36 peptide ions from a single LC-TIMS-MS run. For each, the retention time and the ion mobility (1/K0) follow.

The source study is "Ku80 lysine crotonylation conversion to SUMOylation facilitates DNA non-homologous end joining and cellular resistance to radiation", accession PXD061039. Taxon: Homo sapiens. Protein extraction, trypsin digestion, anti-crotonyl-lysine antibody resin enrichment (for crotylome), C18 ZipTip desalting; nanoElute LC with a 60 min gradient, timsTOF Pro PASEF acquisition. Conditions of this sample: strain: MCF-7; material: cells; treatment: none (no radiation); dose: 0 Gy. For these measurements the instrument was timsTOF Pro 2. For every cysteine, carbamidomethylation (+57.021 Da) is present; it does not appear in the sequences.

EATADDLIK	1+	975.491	16.1	1.138
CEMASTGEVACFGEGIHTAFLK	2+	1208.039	55.9	1.329
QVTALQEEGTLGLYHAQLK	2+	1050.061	43.2	1.254
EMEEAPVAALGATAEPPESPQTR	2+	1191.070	44.3	1.256
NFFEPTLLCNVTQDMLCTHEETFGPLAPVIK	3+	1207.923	85.8	1.153
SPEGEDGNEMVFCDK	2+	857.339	23.5	1.062
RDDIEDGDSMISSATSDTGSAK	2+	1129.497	27.1	1.201
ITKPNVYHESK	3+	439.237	4.3	0.766
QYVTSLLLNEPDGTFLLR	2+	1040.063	79.5	1.209
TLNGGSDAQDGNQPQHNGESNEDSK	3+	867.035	4.3	0.946
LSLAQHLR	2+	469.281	11.5	0.858
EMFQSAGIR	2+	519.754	20.4	0.858
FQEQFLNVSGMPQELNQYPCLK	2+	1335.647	71.7	1.347
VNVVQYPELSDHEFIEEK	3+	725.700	47.3	0.953
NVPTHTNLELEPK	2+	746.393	17.1	1.028
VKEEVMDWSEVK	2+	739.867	27.8	1.028
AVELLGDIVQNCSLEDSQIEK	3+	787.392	65.5	1.030
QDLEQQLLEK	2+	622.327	33.5	0.941
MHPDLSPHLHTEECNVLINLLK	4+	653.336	57.2	0.925
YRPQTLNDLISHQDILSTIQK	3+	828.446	57.3	0.975
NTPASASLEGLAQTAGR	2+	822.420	35.1	1.074
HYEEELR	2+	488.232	4.0	0.858
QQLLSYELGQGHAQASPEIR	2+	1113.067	36.5	1.287
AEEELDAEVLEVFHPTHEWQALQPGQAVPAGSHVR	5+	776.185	67.6	1.039
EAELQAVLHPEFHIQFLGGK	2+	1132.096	67.1	1.336
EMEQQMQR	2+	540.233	4.0	0.866
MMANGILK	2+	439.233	20.5	0.803
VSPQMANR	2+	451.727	3.0	0.780
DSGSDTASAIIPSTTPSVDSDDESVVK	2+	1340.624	50.0	1.317
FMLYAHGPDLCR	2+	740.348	35.0	1.062
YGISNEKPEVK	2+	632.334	8.2	0.958
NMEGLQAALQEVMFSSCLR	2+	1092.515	83.5	1.217
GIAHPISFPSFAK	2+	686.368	40.8	0.987
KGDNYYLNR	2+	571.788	6.4	0.901
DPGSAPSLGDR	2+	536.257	10.3	0.822
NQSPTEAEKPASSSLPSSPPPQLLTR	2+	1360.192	35.1	1.340